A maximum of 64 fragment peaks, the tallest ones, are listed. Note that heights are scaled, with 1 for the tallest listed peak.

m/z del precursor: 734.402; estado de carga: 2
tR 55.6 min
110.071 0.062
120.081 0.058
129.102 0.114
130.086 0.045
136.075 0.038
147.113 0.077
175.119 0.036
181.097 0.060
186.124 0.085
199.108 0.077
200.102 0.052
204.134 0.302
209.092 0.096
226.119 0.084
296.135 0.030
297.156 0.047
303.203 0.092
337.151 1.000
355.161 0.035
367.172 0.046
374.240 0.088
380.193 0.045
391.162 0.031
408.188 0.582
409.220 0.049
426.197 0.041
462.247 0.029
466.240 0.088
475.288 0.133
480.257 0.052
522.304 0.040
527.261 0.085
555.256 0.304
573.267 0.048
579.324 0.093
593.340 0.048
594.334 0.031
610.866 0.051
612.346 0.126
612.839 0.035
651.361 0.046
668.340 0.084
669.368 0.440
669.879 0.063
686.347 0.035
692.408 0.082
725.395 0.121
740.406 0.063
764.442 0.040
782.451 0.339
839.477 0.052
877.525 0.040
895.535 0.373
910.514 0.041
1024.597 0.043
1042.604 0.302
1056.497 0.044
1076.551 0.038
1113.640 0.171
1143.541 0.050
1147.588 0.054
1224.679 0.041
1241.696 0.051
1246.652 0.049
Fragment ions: [(110.07, "imm H"), (120.08, "imm F"), (129.10, "y1-18"), (130.09, "y1-17"), (147.11, "y1"), (186.12, "y2-18"), (199.11, "a2"), (200.10, "int. QA"), (204.13, "y2"), (209.09, "b2-18"), (226.12, "int. PQ"), (296.14, "int. GHT"), (297.16, "int. PQA"), (303.20, "y3"), (337.15, "b3-18"), (355.16, "b3"), (367.17, "int. GHTA"), (374.24, "y4"), (408.19, "b4-18"), (409.22, "int. LGHT"), (426.20, "b4"), (475.29, "y5"), (555.26, "b5-18"), (573.27, "b5"), (594.33, "y6-18"), (612.35, "y6"), (612.84, "y12-17^2"), (651.36, "y7-18"), (668.34, "b6-18"), (669.37, "y7"), (669.88, "y13^2"), (686.35, "b6"), (725.40, "precursor-18^2"), (764.44, "y8-18"), (782.45, "y8"), (877.53, "y9-18"), (895.54, "y9"), (1024.60, "y10-18"), (1042.60, "y10"), (1076.55, "b10-18"), (1113.64, "y11"), (1147.59, "b11-18"), (1224.68, "y12-17"), (1241.70, "y12"), (1246.65, "b12-18")]
Hits:
#1 EPQAFLLGHTAVGK | confident
Matched intensity: 86%
Backbone bonds with an ion: 13 of 13
Measured neutral mass: 1466.789 Da
Order taken from the database: none

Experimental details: The peptides come from proteins digested with trypsin. Spectra from Orbitrap Exploris 480, fragmentation method HCD.